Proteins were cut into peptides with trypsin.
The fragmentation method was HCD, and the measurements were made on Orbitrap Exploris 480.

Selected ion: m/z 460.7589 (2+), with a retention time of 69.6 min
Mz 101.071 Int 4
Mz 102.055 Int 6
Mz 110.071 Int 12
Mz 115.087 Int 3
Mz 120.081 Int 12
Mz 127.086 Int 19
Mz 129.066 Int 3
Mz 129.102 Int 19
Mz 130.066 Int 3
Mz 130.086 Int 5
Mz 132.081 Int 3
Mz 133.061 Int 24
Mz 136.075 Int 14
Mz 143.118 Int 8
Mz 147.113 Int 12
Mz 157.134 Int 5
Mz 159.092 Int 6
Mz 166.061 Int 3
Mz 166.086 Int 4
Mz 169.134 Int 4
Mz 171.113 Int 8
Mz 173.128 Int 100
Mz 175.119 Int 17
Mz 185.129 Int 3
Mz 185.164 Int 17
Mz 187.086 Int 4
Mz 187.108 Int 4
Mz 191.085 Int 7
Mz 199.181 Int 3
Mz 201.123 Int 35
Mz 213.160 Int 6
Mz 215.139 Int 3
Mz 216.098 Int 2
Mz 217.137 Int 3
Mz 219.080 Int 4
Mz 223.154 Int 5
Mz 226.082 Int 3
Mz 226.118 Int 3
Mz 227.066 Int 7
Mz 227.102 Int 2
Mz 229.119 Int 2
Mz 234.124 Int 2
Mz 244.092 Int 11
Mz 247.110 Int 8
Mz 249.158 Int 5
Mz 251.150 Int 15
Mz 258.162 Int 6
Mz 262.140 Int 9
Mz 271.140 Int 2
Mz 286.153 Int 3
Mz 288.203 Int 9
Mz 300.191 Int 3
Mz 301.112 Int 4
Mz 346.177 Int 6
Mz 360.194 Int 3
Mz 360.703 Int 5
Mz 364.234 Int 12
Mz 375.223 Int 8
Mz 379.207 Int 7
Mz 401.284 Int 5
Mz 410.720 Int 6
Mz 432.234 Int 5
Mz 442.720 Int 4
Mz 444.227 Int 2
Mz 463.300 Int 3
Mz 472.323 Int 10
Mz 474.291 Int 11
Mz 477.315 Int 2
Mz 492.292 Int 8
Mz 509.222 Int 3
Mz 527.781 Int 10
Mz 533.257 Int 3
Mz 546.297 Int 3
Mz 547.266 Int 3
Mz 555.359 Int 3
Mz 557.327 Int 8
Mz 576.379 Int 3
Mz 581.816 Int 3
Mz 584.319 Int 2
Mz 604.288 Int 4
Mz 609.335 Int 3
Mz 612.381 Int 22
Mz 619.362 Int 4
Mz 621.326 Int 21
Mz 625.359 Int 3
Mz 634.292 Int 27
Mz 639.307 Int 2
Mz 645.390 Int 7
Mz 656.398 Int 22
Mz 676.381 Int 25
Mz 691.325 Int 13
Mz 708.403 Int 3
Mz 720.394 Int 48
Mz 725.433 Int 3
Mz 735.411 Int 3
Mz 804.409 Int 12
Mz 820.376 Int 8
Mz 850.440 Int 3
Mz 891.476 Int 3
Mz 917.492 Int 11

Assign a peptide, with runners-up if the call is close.
SLVM[Oxidation]VLDK
Match probability: 99%
Alternative assignments: none found

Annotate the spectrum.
{"173.128": "a2", "720.394": "y6", "201.123": "b2", "656.398": "y6-64", "621.326": "y5", "129.102": "y1-18", "147.113": "y1", "474.291": "y4", "262.140": "y2", "375.223": "y3", "557.327": "y5-64", "346.177": "internal-VM[Oxidation]V", "130.086": "y1-17", "360.703": "y6^2", "300.191": "b3", "360.194": "internal-LVM[Oxidation]", "546.297": "b5"}
Apparently also in the isolation window: VLLHLISAQEEK [z=3] - b2 213.160, b4 463.300, y4 533.257, y6 691.325, y7 804.409, y8 917.492